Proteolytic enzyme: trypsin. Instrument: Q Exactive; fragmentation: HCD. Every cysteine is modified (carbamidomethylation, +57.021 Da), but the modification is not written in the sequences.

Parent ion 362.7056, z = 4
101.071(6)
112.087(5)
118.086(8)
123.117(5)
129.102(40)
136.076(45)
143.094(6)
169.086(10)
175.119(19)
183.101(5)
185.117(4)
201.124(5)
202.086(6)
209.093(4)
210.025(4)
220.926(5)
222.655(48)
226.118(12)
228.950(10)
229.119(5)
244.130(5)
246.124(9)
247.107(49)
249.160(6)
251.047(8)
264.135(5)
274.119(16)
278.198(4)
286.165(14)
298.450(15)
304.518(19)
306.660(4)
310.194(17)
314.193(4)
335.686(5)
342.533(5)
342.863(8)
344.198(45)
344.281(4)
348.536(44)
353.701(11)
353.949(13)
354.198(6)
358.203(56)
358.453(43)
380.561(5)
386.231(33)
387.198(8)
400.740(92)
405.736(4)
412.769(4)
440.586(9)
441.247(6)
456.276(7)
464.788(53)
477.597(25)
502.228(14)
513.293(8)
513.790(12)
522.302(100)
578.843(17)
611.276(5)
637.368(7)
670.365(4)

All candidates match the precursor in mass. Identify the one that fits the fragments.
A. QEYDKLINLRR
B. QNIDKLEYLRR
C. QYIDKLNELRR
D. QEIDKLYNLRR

Choose C, QYIDKLNELRR. How many b and y ions match? 3 for A, 3 for B, 11 for C and 3 for D.

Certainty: 0.99
What each peak is: {"y8^2": 522.302, "y6^2": 400.740, "precursor-H2O^4": 358.203, "y7^2": 464.788, "y3^2": 222.655, "imm. Y": 136.076, "y5^2": 344.198, "y8^3": 348.536, "precursor-NH3^4": 358.453, "y9^3": 386.231, "y1": 175.119, "y9^2": 578.843, "y7^3": 310.194, "b2-H2O": 274.119, "b4-H2O": 502.228, "y8-NH3^2": 513.790, "y10^3": 440.586, "y8-H2O^2": 513.293, "b3-H2O": 387.198, "y7-NH3^2": 456.276, "a1": 101.071, "int(DK)": 244.130, "int(ID-CO)": 201.124, "imm. R-NH3": 112.087, "y5-NH3^2": 335.686, "a2": 264.135, "int(ID)": 229.119, "y5-NH3": 670.365, "y2-NH3": 314.193}